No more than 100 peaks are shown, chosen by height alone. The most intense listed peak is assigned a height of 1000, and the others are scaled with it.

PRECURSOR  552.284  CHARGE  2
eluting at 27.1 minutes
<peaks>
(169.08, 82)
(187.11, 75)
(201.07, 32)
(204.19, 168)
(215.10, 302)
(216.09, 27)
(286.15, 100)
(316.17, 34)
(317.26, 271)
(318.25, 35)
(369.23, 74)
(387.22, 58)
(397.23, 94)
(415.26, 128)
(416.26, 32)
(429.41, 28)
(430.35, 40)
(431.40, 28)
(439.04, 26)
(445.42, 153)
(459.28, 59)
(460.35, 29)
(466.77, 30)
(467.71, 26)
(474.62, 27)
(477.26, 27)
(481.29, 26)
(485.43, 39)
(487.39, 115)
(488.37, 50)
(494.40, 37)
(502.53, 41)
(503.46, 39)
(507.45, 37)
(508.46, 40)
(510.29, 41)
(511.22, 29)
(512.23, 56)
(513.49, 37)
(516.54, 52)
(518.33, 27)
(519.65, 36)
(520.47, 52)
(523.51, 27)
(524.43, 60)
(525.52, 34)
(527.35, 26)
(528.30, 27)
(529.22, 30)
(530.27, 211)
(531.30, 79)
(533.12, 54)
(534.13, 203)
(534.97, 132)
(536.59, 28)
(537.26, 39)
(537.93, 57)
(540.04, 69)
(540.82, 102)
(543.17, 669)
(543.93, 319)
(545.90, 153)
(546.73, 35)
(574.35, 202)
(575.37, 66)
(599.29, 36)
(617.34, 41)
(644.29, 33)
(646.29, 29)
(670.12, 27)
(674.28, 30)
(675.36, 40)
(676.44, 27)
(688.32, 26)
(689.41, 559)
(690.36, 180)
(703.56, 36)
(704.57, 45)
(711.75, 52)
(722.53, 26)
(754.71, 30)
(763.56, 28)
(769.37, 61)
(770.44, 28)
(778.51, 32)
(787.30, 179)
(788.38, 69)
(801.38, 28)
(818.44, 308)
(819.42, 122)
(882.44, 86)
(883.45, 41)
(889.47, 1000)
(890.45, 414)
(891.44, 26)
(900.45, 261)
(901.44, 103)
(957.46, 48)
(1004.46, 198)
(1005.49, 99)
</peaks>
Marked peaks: 204.19 y2; 215.10 b2; 286.15 b3; 317.26 y3; 387.22 a4; 397.23 b4-H2O; 415.26 b4; 416.26 b4 isotope; 430.35 y4; 445.42 y9++; 487.39 y5; 488.37 y5 isotope; 512.23 b5-H2O; 530.27 b5; 531.30 b5 isotope; 543.17 parent-H2O++; 574.35 y6; 575.37 y6 isotope; 599.29 b6-H2O; 617.34 b6; 674.28 b7; 689.41 y7; 690.36 y7 isotope; 769.37 b8-H2O; 770.44 b8-H2O isotope; 787.30 b8; 788.38 b8 isotope; 801.38 y8-NH3; 818.44 y8; 819.42 y8 isotope; 882.44 b9-H2O; 883.45 b9-H2O isotope; 889.47 y9; 890.45 y9 isotope; 900.45 b9; 901.44 b9 isotope; 957.46 b10; 1004.46 y10; 1005.49 y10 isotope
Putative IDs:
- VDAEDSGILGK [0.99]
Chemical formula: C46H78N12O19
Monoisotopic mass: 1102.5506 Da
Share of listed intensity explained: 69%
Backbone bonds with an ion: 10 of 10
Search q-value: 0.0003
Specificity: one end was not made by the enzyme
Stretches of unproven order: none

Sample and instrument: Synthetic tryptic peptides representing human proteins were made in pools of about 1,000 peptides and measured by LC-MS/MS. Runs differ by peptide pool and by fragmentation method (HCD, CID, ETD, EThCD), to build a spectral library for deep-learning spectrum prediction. Recorded for this sample: run type: standard; material: synthetic tryptic peptide pool. Spectra were recorded on Orbitrap Fusion ETD using CID fragmentation. The fragment scans are low resolution (about ±0.5 m/z). Material: synthetic peptides.